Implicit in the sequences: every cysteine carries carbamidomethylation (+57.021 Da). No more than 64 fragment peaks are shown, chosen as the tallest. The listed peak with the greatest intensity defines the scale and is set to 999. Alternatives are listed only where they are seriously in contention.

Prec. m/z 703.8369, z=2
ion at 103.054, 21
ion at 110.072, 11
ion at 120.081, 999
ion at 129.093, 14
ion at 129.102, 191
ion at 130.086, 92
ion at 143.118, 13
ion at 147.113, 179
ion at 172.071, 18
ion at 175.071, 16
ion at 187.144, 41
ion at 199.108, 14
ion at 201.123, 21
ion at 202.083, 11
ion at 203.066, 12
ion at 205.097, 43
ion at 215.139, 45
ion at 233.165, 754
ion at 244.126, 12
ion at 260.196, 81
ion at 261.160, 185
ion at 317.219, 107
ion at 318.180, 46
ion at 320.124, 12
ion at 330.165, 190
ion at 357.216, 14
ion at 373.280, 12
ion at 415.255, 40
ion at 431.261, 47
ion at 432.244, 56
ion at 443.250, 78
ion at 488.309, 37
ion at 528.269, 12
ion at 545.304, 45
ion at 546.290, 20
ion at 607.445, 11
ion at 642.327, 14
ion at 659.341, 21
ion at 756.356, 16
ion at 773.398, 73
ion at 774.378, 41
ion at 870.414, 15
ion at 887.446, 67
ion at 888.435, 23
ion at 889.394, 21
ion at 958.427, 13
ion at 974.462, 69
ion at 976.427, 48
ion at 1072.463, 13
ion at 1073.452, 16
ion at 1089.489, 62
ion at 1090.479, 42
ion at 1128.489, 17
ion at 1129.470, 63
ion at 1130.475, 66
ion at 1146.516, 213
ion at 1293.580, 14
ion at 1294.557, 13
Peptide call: LFGN[+0.9840]SNNNNNGLK - more likely than not, 75% / LFGNSNDNNNGLK - less likely, 10% / LFGNSDNNNNGLK - less likely, 10%
More than one sequence is compatible with the scan.
Precursor neutral mass: 1405.659 Da
Fragment matches, taking the likeliest candidate: 120.081 F immonium; 233.165 a2; 1146.516 y11; 129.102 y1-18; 261.160 b2; 147.113 y1; 317.219 y3; 130.086 y1-17; 260.196 y2; 773.398 y7; 974.462 y9; 887.446 y8; 1130.475 b11-18 iso1; 1129.470 b11-18; 1089.489 y10; 976.427 b9; 431.261 y4; 318.180 b3; 545.304 y5; 205.097 FG internal; 659.341 y6; 172.071 NG internal; 1128.489 y11-18; 175.071 N[+0.9840]S-28 internal; 756.356 y7-17; 870.414 y8-17; 1293.580 y12; 642.327 y6-17; 528.269 y5-17; 203.066 N[+0.9840]S internal; 320.124 FGN[+0.9840] internal; 202.083 SN internal

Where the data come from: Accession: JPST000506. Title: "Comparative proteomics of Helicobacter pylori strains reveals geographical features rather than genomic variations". Bacterial cell lysates digested with trypsin, with phosphopeptide analysis; LC-MS/MS on Q Exactive and TripleTOF 5600 instruments. Proteins were subjected to digestion with trypsin.